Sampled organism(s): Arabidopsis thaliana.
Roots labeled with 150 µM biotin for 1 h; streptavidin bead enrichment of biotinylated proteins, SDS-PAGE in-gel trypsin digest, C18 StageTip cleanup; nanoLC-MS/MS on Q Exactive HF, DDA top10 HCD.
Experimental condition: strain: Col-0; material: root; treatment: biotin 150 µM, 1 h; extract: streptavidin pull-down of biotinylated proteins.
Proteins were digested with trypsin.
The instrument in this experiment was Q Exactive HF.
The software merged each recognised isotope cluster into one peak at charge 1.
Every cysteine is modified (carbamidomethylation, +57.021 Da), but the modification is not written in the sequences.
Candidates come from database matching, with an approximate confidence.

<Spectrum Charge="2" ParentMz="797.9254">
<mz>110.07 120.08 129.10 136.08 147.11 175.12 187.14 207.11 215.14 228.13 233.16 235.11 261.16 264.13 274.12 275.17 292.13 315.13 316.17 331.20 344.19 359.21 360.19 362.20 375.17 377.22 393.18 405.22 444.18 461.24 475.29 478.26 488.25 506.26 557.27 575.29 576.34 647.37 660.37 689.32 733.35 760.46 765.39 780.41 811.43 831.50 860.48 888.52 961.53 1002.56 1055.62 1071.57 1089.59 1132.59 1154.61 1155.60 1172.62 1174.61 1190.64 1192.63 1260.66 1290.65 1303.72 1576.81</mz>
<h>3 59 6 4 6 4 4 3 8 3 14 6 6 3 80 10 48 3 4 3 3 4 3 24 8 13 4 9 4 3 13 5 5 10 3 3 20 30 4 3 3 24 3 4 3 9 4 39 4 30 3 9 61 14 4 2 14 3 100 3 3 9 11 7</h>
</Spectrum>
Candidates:
1. GSFITSNGALATLSGAK 99%
PTMs: none; Calculated monoisotopic mass: 1593.8362 Da; Bond coverage: 13 of 16; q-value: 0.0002; Measured neutral mass: 1593.836 Da; Stretches of unproven order: G1-F3, G15-A16
Fragment matches:
y13 1190.64
b3-H2O 274.12
y12 1089.59
immonium F 120.08
b3 292.13
y10 888.52
y11 1002.56
y7 647.37
y8 760.46
y4 362.20
y6 576.34
internal FI-CO 233.16
y13-H2O 1172.62
a4 377.22
y5 475.29
y14 1303.72
y3 275.17
b5 506.26
y9 831.50
b4 405.22
internal IT 215.14
y1 147.11
y1-H2O 129.10
internal FI 261.16
internal SF 235.11
b5-H2O 488.25
a5 478.26
internal IT-CO 187.14
internal SF-CO 207.11
b6-H2O 575.29
y4-H2O 344.19
a3 264.13
b7-H2O 689.32